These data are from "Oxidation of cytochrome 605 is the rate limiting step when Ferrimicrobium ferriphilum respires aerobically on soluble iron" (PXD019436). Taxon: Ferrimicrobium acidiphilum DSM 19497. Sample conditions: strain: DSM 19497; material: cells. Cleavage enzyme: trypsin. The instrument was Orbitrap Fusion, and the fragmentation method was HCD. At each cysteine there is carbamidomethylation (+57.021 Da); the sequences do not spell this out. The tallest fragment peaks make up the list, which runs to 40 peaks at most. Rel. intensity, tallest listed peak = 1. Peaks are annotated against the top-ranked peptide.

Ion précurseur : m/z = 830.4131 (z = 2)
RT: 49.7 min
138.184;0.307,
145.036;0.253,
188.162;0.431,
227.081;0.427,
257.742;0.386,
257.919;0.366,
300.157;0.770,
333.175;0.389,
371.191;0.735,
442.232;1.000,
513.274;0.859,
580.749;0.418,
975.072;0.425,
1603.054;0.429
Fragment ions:
- 333.175: y(4)
- 300.157: b(3)
- 371.191: b(4)
- 442.232: b(5)
- 513.274: b(6)
Sequences that fit:
* (+27.99)-SALAAAESQANTALSGGL (confidence 40%)
Precursor neutral mass: 1658.812 Da